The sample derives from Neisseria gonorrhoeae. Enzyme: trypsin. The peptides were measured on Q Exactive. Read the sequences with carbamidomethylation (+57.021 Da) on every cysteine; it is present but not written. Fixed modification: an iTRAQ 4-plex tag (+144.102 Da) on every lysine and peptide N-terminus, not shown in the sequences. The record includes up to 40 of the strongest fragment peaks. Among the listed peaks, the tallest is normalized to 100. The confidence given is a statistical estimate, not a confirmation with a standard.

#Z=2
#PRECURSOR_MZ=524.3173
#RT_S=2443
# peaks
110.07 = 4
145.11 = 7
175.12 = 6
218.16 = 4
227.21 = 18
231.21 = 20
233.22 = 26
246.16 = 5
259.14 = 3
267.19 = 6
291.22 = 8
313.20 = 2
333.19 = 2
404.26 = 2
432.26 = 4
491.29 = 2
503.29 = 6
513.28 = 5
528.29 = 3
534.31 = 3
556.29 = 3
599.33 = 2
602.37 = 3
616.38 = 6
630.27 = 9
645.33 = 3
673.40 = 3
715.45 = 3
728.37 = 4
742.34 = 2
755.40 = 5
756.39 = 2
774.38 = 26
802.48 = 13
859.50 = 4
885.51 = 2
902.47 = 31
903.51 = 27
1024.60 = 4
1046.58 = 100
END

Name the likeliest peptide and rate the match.
TSVLGAVTR
Match probability: 0.99

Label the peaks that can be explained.
y1 175.12 | y5 503.29 | y6 616.38 | y7 715.45 | y8 802.48 | b1 246.16 | b2 333.19 | b3 432.26 | b5 602.37 | b6 673.40 | y2-NH3 259.14 | a1 218.16 | a3 404.26 | intact tag 145.11

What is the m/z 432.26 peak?
What appears at m/z 432.26 is b3, namely the first 3 residues (TSV), charge 1+.

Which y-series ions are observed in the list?
y1, y5, y6, y7 and y8.

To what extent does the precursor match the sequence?
Expected m/z 524.3176; deviation -0.5 ppm.

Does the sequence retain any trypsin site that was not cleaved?
Missed sites: 0.